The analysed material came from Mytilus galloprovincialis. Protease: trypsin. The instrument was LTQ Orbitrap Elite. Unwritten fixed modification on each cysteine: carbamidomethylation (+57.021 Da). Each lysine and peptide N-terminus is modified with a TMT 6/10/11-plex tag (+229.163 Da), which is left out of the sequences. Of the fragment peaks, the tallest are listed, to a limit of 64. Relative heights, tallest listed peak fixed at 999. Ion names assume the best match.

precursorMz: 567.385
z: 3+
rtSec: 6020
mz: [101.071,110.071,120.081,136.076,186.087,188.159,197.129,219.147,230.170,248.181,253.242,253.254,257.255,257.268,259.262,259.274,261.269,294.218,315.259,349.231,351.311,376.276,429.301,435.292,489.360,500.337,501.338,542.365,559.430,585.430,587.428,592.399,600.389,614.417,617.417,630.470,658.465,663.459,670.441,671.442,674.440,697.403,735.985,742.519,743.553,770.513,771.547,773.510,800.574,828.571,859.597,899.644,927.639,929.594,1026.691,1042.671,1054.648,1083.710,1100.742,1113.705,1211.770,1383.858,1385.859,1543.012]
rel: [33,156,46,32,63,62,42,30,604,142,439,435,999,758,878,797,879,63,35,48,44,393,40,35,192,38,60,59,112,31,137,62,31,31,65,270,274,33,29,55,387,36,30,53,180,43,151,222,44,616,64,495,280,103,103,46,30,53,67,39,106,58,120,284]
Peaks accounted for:
ion	m/z
Q immonium	101.071
intact tag	230.170
b1 2+	294.218
y1	376.276
y2	489.360
b7 2+	542.365
a1	559.430
b1	587.428
y3-NH3	600.389
y3	617.417
a2	630.470
b2	658.465
y4	674.440
a3	743.553
b3	771.547
y5	773.510
a4	800.574
b4	828.571
a5	899.644
b5	927.639
y7	929.594
y8	1042.671
y9	1113.705
ID: KAIGVVGQIK
Chance of being right: 99%
Formula: C70[13C]12H145N16[15N]3O18 | Theoretical neutral mass: 1699.1329 Da | Cleavages seen: 9 of 9 | Protein match: VWFD domain-containing protein (MGAL_10B075027, A0A8B6DL53) | Location: 518-527 | Organism: Mytilus galloprovincialis | Measured neutral mass: 1699.133 Da